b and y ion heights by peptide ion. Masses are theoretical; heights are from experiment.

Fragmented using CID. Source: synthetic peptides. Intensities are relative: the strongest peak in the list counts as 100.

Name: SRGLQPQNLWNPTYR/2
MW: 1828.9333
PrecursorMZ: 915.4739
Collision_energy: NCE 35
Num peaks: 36
301.162 2 b_3
338.182 4 y_2
384.212 1 b_7²⁺
414.246 9 b_4
439.230 3 y_3
441.233 2 b_8²⁺
475.248 3 y_7²⁺
497.775 3 b_9²⁺
532.270 1 y_8²⁺
536.283 40 y_4
542.305 31 b_5
596.299 2 y_9²⁺
639.357 10 b_6
644.825 6 y_10²⁺
647.836 8 b_11²⁺
650.326 24 y_5
696.363 3 b_12²⁺
746.886 3 b_13²⁺
765.397 6 y_12²⁺
767.416 8 b_7
828.418 2 b_14²⁺
836.405 25 y_6
871.958 22 y_14²⁺
881.459 17 b_8
949.489 21 y_7
994.543 15 b_9
1063.532 15 y_8
1180.622 30 b_10
1191.591 6 y_9
1288.643 100 y_10
1294.665 74 b_11
1416.702 9 y_11
1492.766 6 b_13
1529.786 3 y_12
1586.807 27 y_13
1655.829 27 b_14

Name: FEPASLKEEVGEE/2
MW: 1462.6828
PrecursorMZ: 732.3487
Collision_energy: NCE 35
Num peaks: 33
277.103 4 y_2
277.118 4 b_2
334.124 2 y_3
374.171 1 b_3
387.213 1 b_7²⁺
410.190 1 y_7²⁺
433.193 2 y_4
445.208 1 b_4
466.732 1 y_8²⁺
510.248 1 y_9²⁺
516.256 1 b_9²⁺
532.240 1 b_5
545.767 1 y_10²⁺
562.235 1 y_5
565.790 1 b_10²⁺
594.293 100 y_11²⁺
594.301 100 b_11²⁺
645.324 4 b_6
658.814 12 y_12²⁺
658.822 12 b_12²⁺
691.278 2 y_6
773.419 1 b_7
819.373 5 y_7
902.462 1 b_8
932.457 3 y_8
1019.489 5 y_9
1031.504 4 b_9
1090.526 1 y_10
1130.573 9 b_10
1187.579 16 y_11
1187.594 16 b_11
1316.622 1 y_12
1316.637 1 b_12

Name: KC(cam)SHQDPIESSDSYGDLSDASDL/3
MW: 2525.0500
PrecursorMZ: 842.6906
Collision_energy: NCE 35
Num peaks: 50
247.129 3 y_2
257.116 1 b_4²⁺
289.133 1 b_2
321.145 1 b_5²⁺
334.161 3 y_3
376.165 1 b_3
378.658 8 b_6²⁺
405.198 2 y_4
427.185 2 b_7²⁺
483.727 9 b_8²⁺
513.224 2 b_4
520.225 5 y_5
548.248 17 b_9²⁺
591.764 4 b_10²⁺
607.257 11 y_6
635.280 6 b_11²⁺
641.282 7 b_5
692.794 10 b_12²⁺
720.341 10 y_7
736.310 17 b_13²⁺
756.309 17 b_6
817.841 35 b_14²⁺
835.368 5 y_8
846.352 1 b_15²⁺
853.362 2 b_7
892.389 8 y_9
903.865 26 b_16²⁺
960.407 61 b_17²⁺
966.446 3 b_8
1003.923 36 b_18²⁺
1055.453 6 y_10
1061.437 30 b_19²⁺
1095.489 3 b_9
1096.955 47 b_20²⁺
1119.469 4 y_21²⁺
1140.471 56 b_21²⁺
1142.485 7 y_11
1182.521 3 b_10
1197.985 100 b_22²⁺
1199.485 22 y_22²⁺
1257.512 4 y_12
1269.553 1 b_11
1344.544 2 y_13
1384.580 2 b_12
1431.576 7 y_14
1471.612 1 b_13
1560.618 3 y_15
1634.675 1 b_14
1673.702 1 y_16
1770.755 1 y_17